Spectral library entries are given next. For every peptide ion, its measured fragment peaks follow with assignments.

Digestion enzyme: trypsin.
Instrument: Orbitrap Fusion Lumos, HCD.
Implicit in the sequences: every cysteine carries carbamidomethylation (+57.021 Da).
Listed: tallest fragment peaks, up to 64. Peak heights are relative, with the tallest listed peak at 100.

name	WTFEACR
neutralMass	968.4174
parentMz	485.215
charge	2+
n;M/Z;INTENSITY;ion
1;120.080;14;imm F
2;129.102;10;
3;130.065;24;
4;130.086;5;
5;132.080;15;
6;136.075;9;
7;143.117;8;
8;147.112;9;
9;159.084;3;
10;159.091;56;imm W
11;169.133;4;
12;170.059;17;
13;170.096;6;
14;171.112;6;
15;173.128;4;
16;175.118;12;y1
17;178.262;24;
18;178.271;4;
19;187.086;4;
20;201.122;4;
21;215.118;6;
22;216.113;5;
23;221.127;4;
24;225.158;3;
25;227.080;3;
26;242.128;9;
27;243.112;6;
28;246.126;8;
29;246.155;11;
30;250.118;16;
31;253.096;7;
32;260.139;12;a2
33;270.124;4;b2-H2O
34;270.180;4;
35;271.107;16;
36;288.133;10;b2
37;335.148;7;y2
38;353.218;5;
39;373.218;8;
40;390.180;6;
41;406.186;30;y3
42;462.706;3;
43;467.695;10;
44;476.701;10;precursor-NH3²⁺
45;492.280;7;
46;517.217;6;y4-H2O
47;535.228;34;y4
48;579.312;7;
49;588.344;5;
50;601.327;6;
51;682.296;100;y5
52;692.395;10;
53;695.424;4;
54;700.400;5;
55;741.462;5;
56;765.331;5;y6-H2O
57;773.416;6;
58;783.343;63;y6
59;793.328;7;
60;822.353;4;
61;823.341;4;
62;838.348;7;
63;855.460;4;
64;856.462;5;
Reliability: 99%

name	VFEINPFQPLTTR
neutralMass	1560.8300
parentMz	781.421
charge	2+
n;M/Z;INTENSITY;ion
1;136.075;2;
2;136.237;1;
3;147.022;1;
4;155.784;1;
5;161.484;1;
6;161.492;1;
7;169.097;2;
8;175.118;2;y1
9;178.264;33;
10;183.112;1;
11;187.143;2;internal-LT-CO
12;190.409;1;
13;197.128;6;internal-LT-H2O
14;200.139;1;internal-IN-CO
15;215.138;4;internal-LT
16;219.148;28;a2
17;225.123;2;internal-EI-H2O
18;228.133;2;internal-IN
19;241.082;2;
20;243.133;2;internal-EI
21;247.143;25;b2
22;249.122;1;internal-FE-CO
23;276.165;2;y2
24;277.117;7;internal-FE
25;279.019;1;
26;299.139;3;
27;339.166;5;internal-EIN-H2O
28;357.176;3;internal-EIN
29;362.350;1;
30;373.186;5;internal-PFQ
31;376.186;39;b3
32;377.214;3;y3
33;390.201;3;internal-FEI
34;391.635;2;
35;402.132;2;
36;445.206;2;
37;450.520;1;
38;461.273;2;a4
39;480.268;9;y8²⁺
40;489.271;3;b4
41;490.230;2;
42;497.189;2;
43;504.242;2;internal-FEIN
44;537.289;3;y9²⁺
45;558.289;2;
46;570.325;2;y5-NH3
47;586.286;3;b5-NH3
48;587.350;33;y5
49;603.313;4;b5
50;715.408;9;y6
51;748.867;2;
52;861.471;2;
53;862.476;9;y7
54;941.513;2;y8-H2O
55;942.500;3;y8-NH3
56;959.413;3;
57;959.527;100;y8
58;959.642;2;
59;1043.995;2;
60;1056.546;4;y9-NH3
61;1073.570;61;y9
62;1186.653;19;y10
63;1315.694;12;y11
64;1398.756;2;
Reliability: 99%

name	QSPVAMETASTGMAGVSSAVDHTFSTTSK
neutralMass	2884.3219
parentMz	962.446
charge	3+
n;M/Z;INTENSITY;ion
1;169.133;20;
2;171.076;9;
3;178.262;100;
4;178.272;23;
5;178.533;6;
6;188.103;7;a2
7;191.675;5;
8;191.991;5;
9;197.128;13;
10;198.087;8;b2-H2O
11;199.107;5;
12;208.261;5;
13;216.097;6;b2
14;236.658;7;
15;268.165;12;internal-PVA
16;278.113;8;
17;281.034;7;
18;283.982;6;
19;333.503;6;
20;365.739;6;
21;367.196;12;
22;389.738;6;
23;394.208;8;b4-H2O
24;395.192;20;b4-NH3
25;466.229;19;b5-NH3
26;475.470;6;
27;483.256;8;b5
28;523.267;7;y5
29;528.244;8;internal-PVAME
30;597.270;8;b6-NH3
31;771.392;8;y7
32;798.378;7;
33;863.950;11;
34;891.083;8;
35;908.442;14;y8
36;942.947;9;
37;956.776;10;precursor-NH3³⁺
38;985.950;8;y20²⁺
39;986.457;17;y20²⁺ iso1
40;1022.481;10;
41;1023.472;7;y9
42;1024.475;10;
43;1072.007;11;y22²⁺
44;1072.498;17;
45;1122.536;13;y10
46;1137.019;8;
47;1193.573;7;y11
48;1202.037;10;y24²⁺
49;1212.115;6;
50;1217.121;7;
51;1217.293;7;
52;1238.058;9;
53;1280.610;13;y12
54;1289.916;7;
55;1316.676;41;
56;1336.128;12;
57;1367.641;36;y13
58;1468.722;11;
59;1523.730;21;y15
60;1594.780;9;y16
61;1595.769;12;
62;1782.828;8;y18
Reliability: 99%

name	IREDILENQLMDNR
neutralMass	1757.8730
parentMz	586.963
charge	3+
n;M/Z;INTENSITY;ion
1;147.112;6;
2;169.132;5;
3;171.149;5;
4;175.118;6;y1
5;178.266;100;
6;185.164;6;
7;187.144;21;
8;201.122;7;
9;205.064;7;
10;215.138;13;
11;216.098;6;
12;217.118;17;
13;226.082;11;
14;228.133;6;
15;243.109;5;
16;243.134;5;
17;244.093;8;
18;269.124;5;
19;289.161;29;y2
20;309.021;5;
21;326.171;6;
22;401.166;11;
23;404.188;9;y3
24;441.258;5;
25;485.580;9;
26;511.300;12;
27;513.260;11;
28;535.229;40;y4
29;562.805;6;
30;568.296;6;
31;574.318;6;
32;624.385;7;
33;627.260;10;
34;627.345;30;b5
35;629.396;6;
36;646.351;10;
37;647.354;10;
38;648.312;26;y5
39;674.347;5;
40;679.338;8;
41;700.436;6;
42;721.389;9;
43;723.451;6;
44;727.867;25;
45;740.351;9;
46;740.428;31;b6
47;772.425;9;
48;778.392;14;
49;787.429;8;
50;805.782;5;
51;810.477;6;
52;816.426;7;
53;829.478;5;
54;841.400;5;
55;858.444;6;
56;869.468;20;b7
57;890.407;12;y7
58;945.531;6;
59;955.514;7;a8
60;958.519;19;
61;972.526;5;
62;973.495;10;
63;983.514;9;b8
64;1077.531;5;
Reliability: 99%